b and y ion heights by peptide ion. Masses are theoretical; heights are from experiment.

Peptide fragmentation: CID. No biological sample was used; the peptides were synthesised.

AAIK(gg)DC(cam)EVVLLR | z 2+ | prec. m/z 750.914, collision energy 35
[256.166, 2] b3
[288.203, 11] y2
[401.287, 38] y3
[498.303, 17] b4
[500.355, 36] y4
[501.240, 7] b8(2+)
[502.266, 1] y8(2+)
[599.424, 14] y5
[607.316, 1] b10(2+)
[613.330, 9] b5
[623.335, 91] y9(2+)
[679.877, 100] y10(2+)
[715.395, 10] y11(2+)
[728.466, 14] y6
[773.361, 3] b6
[888.497, 31] y7
[902.404, 6] b7
[1001.472, 16] b8
[1003.524, 81] y8
[1100.541, 26] b9
[1213.625, 12] b10
[1245.662, 14] y9
[1326.709, 15] b11
[1358.746, 1] y10

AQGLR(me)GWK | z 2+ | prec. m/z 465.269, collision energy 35
[147.113, 6] y1
[200.103, 19] b2
[257.124, 4] b3
[333.192, 3] y2
[337.211, 1] y5(2+)
[365.722, 25] y6(2+)
[370.208, 1] b4
[390.214, 8] y3
[392.217, 4] b7(2+)
[429.751, 18] y7(2+)
[540.325, 6] b5
[560.330, 7] y4
[597.347, 4] b6
[673.414, 6] y5
[730.436, 100] y6
[783.426, 41] b7

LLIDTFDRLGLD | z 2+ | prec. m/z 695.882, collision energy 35
[227.175, 15] b2
[247.129, 8] y2
[304.150, 8] y3
[340.259, 7] b3
[417.234, 12] y4
[418.219, 2] y7(2+)
[455.286, 10] b4
[468.743, 2] y8(2+)
[487.769, 1] b8(2+)
[544.311, 2] b9(2+)
[556.334, 12] b5
[573.336, 100] y5
[582.798, 34] y10(2+)
[629.364, 66] b11(2+)
[639.340, 10] y11(2+)
[688.362, 14] y6
[703.403, 2] b6
[818.429, 10] b7
[835.431, 36] y7
[936.479, 30] y8
[974.531, 32] b8
[1051.505, 62] y9
[1087.615, 46] b9
[1144.636, 57] b10
[1164.589, 48] y10
[1257.720, 1] b11

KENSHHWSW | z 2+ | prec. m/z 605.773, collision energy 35
[205.097, 7] y1
[258.145, 3] b2
[292.129, 21] y2
[367.172, 5] b6(2+)
[372.188, 2] b3
[459.220, 11] b4
[460.212, 55] b7(2+)
[477.204, 10] y7(2+)
[478.208, 12] y3
[503.728, 90] b8(2+)
[541.726, 9] y8(2+)
[596.279, 100] b5
[615.267, 10] y4
[733.338, 48] b6
[752.326, 5] y5
[839.358, 4] y6
[919.417, 25] b7
[953.401, 8] y7
[1006.449, 7] b8
[1082.444, 9] y8

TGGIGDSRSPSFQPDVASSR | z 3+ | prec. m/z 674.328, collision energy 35
[216.098, 3] b3
[329.182, 5] b4
[349.183, 2] y3
[366.188, 12] y7(2+)
[420.220, 5] y4
[430.217, 1] y8(2+)
[501.230, 2] b6
[503.751, 1] y9(2+)
[519.289, 6] y5
[581.778, 6] b12(2+)
[588.262, 1] b7
[595.794, 6] y11(2+)
[634.315, 5] y6
[639.310, 5] y12(2+)
[645.807, 63] b13(2+)
[694.334, 1] b14(2+)
[717.360, 3] y13(2+)
[731.368, 68] y7
[744.363, 2] b8
[751.847, 3] b15(2+)
[760.876, 17] y14(2+)
[801.381, 3] b16(2+)
[818.390, 14] y15(2+)
[831.396, 4] b9
[836.900, 2] b17(2+)
[846.900, 100] y16(2+)
[859.427, 7] y8
[880.416, 1] b18(2+)
[903.442, 7] y17(2+)
[923.932, 1] b19(2+)
[931.953, 7] y18(2+)
[960.464, 2] y19(2+)
[1006.495, 1] y9
[1015.480, 3] b11
[1162.549, 3] b12
[1290.607, 7] b13

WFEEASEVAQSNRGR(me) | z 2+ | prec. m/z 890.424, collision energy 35
[334.155, 7] b2
[402.257, 4] y3
[451.252, 21] y8(2+)
[463.198, 14] b3
[515.773, 4] y9(2+)
[516.300, 9] y4
[559.289, 16] y10(2+)
[592.240, 10] b4
[594.808, 95] y11(2+)
[603.332, 13] y5
[659.329, 100] y12(2+)
[663.277, 11] b5
[723.850, 30] y13(2+)
[731.391, 15] y6
[750.309, 7] b6
[767.850, 4] b13(2+)
[796.360, 1] b14(2+)
[797.384, 20] y14(2+)
[802.428, 20] y7
[879.352, 3] b7
[901.496, 17] y8
[978.420, 9] b8
[1030.539, 2] y9
[1049.457, 5] b9
[1117.571, 6] y10
[1177.516, 3] b10
[1188.608, 2] y11
[1264.548, 2] b11
[1317.651, 2] y12
[1378.591, 1] b12
[1446.693, 1] y13
[1534.692, 6] b13
[1591.714, 14] b14

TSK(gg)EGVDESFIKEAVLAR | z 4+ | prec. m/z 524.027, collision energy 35
[175.119, 3] y1
[180.124, 3] y3(2+)
[189.087, 6] b2
[229.658, 6] y4(2+)
[246.156, 14] y2
[262.833, 1] y7(3+)
[265.176, 1] y5(2+)
[280.637, 3] b4(2+)
[300.527, 2] y8(3+)
[309.148, 1] b5(2+)
[329.698, 3] y6(2+)
[349.550, 13] y9(3+)
[359.240, 74] y3
[378.561, 3] y10(3+)
[393.745, 20] y7(2+)
[416.196, 16] b7(2+)
[421.575, 2] y11(3+)
[431.225, 5] b3
[450.287, 27] y8(2+)
[458.309, 34] y4
[459.917, 20] y12(3+)
[479.240, 6] b12(3+)
[480.717, 10] b8(2+)
[492.940, 9] y13(3+)
[511.947, 23] y14(3+)
[529.346, 7] y5
[545.934, 20] b14(3+)
[554.961, 4] y15(3+)
[560.267, 7] b4
[567.338, 55] y10(2+)
[578.956, 11] b15(3+)
[597.767, 5] b10(2+)
[616.651, 7] b16(3+)
[617.289, 13] b5
[631.859, 35] y11(2+)
[635.674, 85] y16(3+)
[640.330, 5] b17(3+)
[654.309, 17] b11(2+)
[658.388, 14] y6
[664.685, 32] y17(3+)
[689.372, 100] y12(2+)
[716.357, 16] b6
[718.357, 6] b12(2+)
[738.906, 7] y13(2+)
[767.417, 9] y14(2+)
[782.878, 10] b13(2+)
[786.483, 8] y7
[818.397, 27] b14(2+)
[831.384, 4] b7
[831.938, 4] y15(2+)
[867.931, 19] b15(2+)
[924.473, 1] b16(2+)
[960.427, 1] b8

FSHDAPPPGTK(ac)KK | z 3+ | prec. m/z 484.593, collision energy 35
[235.108, 4] b2
[328.145, 57] b6(2+)
[350.721, 6] y6(2+)
[372.167, 8] b3
[376.672, 57] b7(2+)
[399.248, 26] y7(2+)
[425.198, 4] b8(2+)
[445.313, 2] y3
[447.774, 45] y8(2+)
[453.709, 2] b9(2+)
[540.806, 31] y10(2+)
[546.361, 4] y4
[558.231, 20] b5
[603.382, 26] y5
[609.336, 35] y11(2+)
[653.333, 8] b12(2+)
[655.283, 35] b6
[700.435, 100] y6
[752.336, 2] b7
[797.488, 14] y7
[894.541, 2] y8

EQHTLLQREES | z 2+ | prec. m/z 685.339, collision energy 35
[258.108, 3] b2
[364.135, 1] y3
[395.167, 8] b3
[496.215, 8] b4
[503.775, 7] b8(2+)
[520.236, 28] y4
[556.788, 100] y9(2+)
[568.296, 13] b9(2+)
[609.299, 21] b5
[620.818, 19] y10(2+)
[632.818, 96] b10(2+)
[648.295, 35] y5
[722.383, 13] b6
[761.379, 55] y6
[850.442, 9] b7
[874.463, 30] y7
[975.511, 41] y8
[1006.543, 4] b8
[1112.569, 18] y9
[1135.585, 2] b9

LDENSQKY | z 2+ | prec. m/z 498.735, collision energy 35
[182.081, 62] y1
[229.118, 50] b2
[310.176, 62] y2
[358.161, 12] b3
[408.198, 75] b7(2+)
[438.235, 38] y3
[472.204, 38] b4
[525.267, 38] y4
[559.236, 25] b5
[639.310, 38] y5
[687.294, 100] b6
[768.352, 100] y6
[815.389, 75] b7
[883.379, 38] y7

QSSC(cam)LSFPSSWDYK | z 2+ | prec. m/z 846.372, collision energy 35
[303.130, 1] b3
[310.176, 6] y2
[425.203, 4] y3
[558.753, 10] y9(2+)
[576.245, 2] b5
[611.282, 5] y4
[663.277, 3] b6
[698.314, 4] y5
[738.827, 2] y12(2+)
[782.343, 8] y13(2+)
[785.346, 4] y6
[810.345, 12] b7
[882.399, 100] y7
[1029.468, 32] y8
[1081.462, 1] b10
[1116.500, 31] y9
[1229.584, 7] y10
[1267.541, 2] b11
[1382.568, 8] b12
[1389.614, 4] y11
[1476.646, 4] y12
[1545.631, 2] b13

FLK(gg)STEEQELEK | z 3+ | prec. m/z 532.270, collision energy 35
[259.645, 1] y4(2+)
[261.160, 19] b2
[276.155, 5] y2
[323.674, 3] y5(2+)
[346.192, 3] b5(2+)
[388.195, 6] y6(2+)
[389.239, 9] y3
[410.714, 14] b6(2+)
[452.717, 4] y7(2+)
[475.235, 12] b7(2+)
[503.298, 18] b3
[518.282, 13] y4
[539.264, 1] b8(2+)
[546.756, 6] y9(2+)
[590.330, 3] b4
[603.786, 4] b9(2+)
[646.341, 21] y5
[660.328, 9] b10(2+)
[667.825, 100] y10(2+)
[691.377, 6] b5
[724.849, 19] b11(2+)
[775.383, 26] y6
[820.420, 8] b6
[904.426, 4] y7
[949.463, 2] b7

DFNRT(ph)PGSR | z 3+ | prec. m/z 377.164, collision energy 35
[175.119, 2] y1
[208.616, 17] y4(2+)
[262.151, 3] y2
[263.103, 26] b2
[267.127, 2] b4(2+)
[299.123, 1] y5(2+)
[319.172, 8] y3
[357.634, 11] b5(2+)
[416.225, 18] y4
[434.195, 100] y7(2+)
[434.671, 33] b7(2+)
[507.729, 2] y8(2+)
[714.261, 4] b5

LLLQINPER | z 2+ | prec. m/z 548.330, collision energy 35
[175.119, 3] y1
[227.175, 38] b2
[340.259, 20] b3
[378.704, 3] y6(2+)
[401.214, 45] y3
[435.246, 100] y7(2+)
[468.318, 33] b4
[491.788, 7] y8(2+)
[515.257, 90] y4
[581.402, 34] b5
[628.341, 85] y5
[695.445, 23] b6
[756.400, 66] y6
[869.484, 68] y7
[921.540, 5] b8
[982.568, 2] y8